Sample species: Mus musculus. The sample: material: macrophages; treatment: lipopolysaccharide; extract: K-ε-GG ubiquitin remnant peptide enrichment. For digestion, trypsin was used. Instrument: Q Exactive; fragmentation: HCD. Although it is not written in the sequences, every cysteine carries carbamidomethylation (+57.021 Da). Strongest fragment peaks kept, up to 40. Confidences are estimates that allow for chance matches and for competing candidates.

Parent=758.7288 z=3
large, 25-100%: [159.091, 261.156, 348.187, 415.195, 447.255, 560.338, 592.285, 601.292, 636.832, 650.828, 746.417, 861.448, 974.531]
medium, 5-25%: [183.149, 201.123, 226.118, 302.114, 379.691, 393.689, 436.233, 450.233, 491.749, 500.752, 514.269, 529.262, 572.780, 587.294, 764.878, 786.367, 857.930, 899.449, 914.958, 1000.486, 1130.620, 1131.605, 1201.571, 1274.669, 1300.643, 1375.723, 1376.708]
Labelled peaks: y2 +NK at 261.156, y3 +S at 348.187, y4 +V at 447.255, y5 +L at 560.338, y6 +W at 746.417, y7 +D at 861.448, y8 +I at 974.531, y10 +GV at 1130.620, y12 +GS at 1274.669, y13 +T at 1375.723, b6 at 786.367, b6 2+ at 393.689, b7 +L at 899.449, b7 2+ at 450.233, b8 +T at 1000.486, b8 2+ at 500.752, b9 2+ +G at 529.262, b10 2+ +S at 572.780, b11 +G at 1201.571, b11 2+ at 601.292, b12 +V at 1300.643, b12 2+ at 650.828, b14 2+ +ID at 764.878, b15 2+ +W at 857.930, b8-H2O 2+ at 491.749, b11-H2O 2+ at 592.285, internal DW at 302.114, internal IDW at 415.195, imm W at 159.091
Proposed peptides: {"KVFNHCLTGSGVIDWLVSNK": "99%"}
Elemental formula: C102H160N28O29S
Theoretical neutral mass: 2273.1627 Da
Explained intensity: 85%
Bonds covered: 13 of 19
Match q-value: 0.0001
Precursor neutral mass: 2273.165 Da
Order not shown by the fragments: K1-C6, N19-K20